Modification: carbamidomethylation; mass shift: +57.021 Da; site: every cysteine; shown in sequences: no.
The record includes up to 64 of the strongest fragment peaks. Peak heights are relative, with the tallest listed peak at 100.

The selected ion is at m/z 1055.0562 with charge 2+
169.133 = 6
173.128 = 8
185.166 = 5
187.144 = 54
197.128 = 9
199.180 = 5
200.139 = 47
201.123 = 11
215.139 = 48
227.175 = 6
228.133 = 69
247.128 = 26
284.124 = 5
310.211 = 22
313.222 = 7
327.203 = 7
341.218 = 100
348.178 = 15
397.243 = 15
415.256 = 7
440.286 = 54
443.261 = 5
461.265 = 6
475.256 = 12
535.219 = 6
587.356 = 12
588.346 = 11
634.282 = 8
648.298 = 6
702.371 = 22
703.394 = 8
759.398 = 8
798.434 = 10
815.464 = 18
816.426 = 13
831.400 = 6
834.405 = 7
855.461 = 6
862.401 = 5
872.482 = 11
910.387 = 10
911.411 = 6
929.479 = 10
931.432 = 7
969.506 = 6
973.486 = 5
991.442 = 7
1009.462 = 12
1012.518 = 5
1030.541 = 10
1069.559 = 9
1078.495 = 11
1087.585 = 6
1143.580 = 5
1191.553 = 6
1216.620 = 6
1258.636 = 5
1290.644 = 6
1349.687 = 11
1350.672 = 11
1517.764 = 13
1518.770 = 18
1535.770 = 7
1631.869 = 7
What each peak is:
m/z 228.133: internal LGG
m/z 247.128: y2
m/z 327.203: b3
m/z 348.178: y3
m/z 415.256: internal SILT
m/z 440.286: b4
m/z 461.265: y4
m/z 587.356: b5
m/z 702.371: b6
m/z 798.434: b7-NH3
m/z 815.464: b7
m/z 855.461: b8-NH3
m/z 872.482: b8
m/z 969.506: b10-NH3
m/z 1069.559: b11-H2O
m/z 1087.585: b11
m/z 1216.620: b12-H2O
m/z 1349.687: b13
m/z 1517.764: b15-H2O
m/z 1518.770: b15-NH3
m/z 1535.770: b15
Sequences that fit:
- NVLIFDLGGGTFDVSILTID (firm)
Mods: none; Formula: C97H153N21O31; Calculated monoisotopic mass: 2108.1041 Da; Precursor error: -3.0 ppm; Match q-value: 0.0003; Neutral mass: 2108.098 Da; Specificity: one end was not made by the enzyme

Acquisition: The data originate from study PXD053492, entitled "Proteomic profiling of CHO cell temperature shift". The sample analysed here came from Cricetulus griseus. The peptides come from proteins digested with trypsin. Spectra were recorded on Orbitrap Eclipse using HCD fragmentation.